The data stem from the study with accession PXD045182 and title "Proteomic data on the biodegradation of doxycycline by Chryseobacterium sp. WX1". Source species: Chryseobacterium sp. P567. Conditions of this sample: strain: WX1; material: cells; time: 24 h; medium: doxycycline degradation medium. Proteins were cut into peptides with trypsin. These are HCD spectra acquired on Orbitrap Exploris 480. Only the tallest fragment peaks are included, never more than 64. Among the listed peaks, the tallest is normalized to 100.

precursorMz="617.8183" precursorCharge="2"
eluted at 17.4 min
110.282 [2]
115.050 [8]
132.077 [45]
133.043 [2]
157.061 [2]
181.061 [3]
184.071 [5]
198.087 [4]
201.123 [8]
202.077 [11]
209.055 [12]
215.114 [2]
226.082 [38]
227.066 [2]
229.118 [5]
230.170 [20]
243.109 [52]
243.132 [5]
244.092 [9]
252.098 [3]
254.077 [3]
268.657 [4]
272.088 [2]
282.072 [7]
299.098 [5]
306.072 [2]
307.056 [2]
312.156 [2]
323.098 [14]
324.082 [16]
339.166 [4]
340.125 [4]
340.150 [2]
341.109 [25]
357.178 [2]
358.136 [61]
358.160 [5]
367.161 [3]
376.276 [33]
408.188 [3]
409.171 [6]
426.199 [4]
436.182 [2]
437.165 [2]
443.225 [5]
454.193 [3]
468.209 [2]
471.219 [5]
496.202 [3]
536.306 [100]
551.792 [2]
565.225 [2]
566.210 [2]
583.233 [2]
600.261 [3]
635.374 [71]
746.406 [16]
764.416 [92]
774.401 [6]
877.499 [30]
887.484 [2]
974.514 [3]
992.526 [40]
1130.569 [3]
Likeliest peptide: NQDIEVC[Carbamidomethyl]K[TMT6plex] 0.99
PTMs: carbamidomethylation on C7 and a TMT 6/10/11-plex tag on K8 | Molecular formula: C48[13C]4H88N13[15N]O18S | Explained intensity: 77% | Cleavages seen: 6 of 7
Ions assigned: 376.276 = y1 | 536.306 = y2 | 635.374 = y3 | 764.416 = y4 | 877.499 = y5 | 992.526 = y6 | 243.109 = b2 | 358.136 = b3 | 471.219 = b4 | 600.261 = b5 | 746.406 = y4-H2O | 974.514 = y6-H2O | 551.792 = y7-H2O^2 | 226.082 = b2-NH3 | 340.125 = b3-H2O | 341.109 = b3-NH3 | 454.193 = b4-NH3 | 583.233 = b5-NH3 | 215.114 = a2 | 443.225 = a4 | 201.123 = DI-CO internal | 229.118 = DI internal | 243.132 = IE internal | 244.092 = QD internal | 340.150 = DIE-H2O internal | 357.178 = QDI internal | 358.160 = DIE internal | 133.043 = imm. C(cam) | 230.170 = whole tag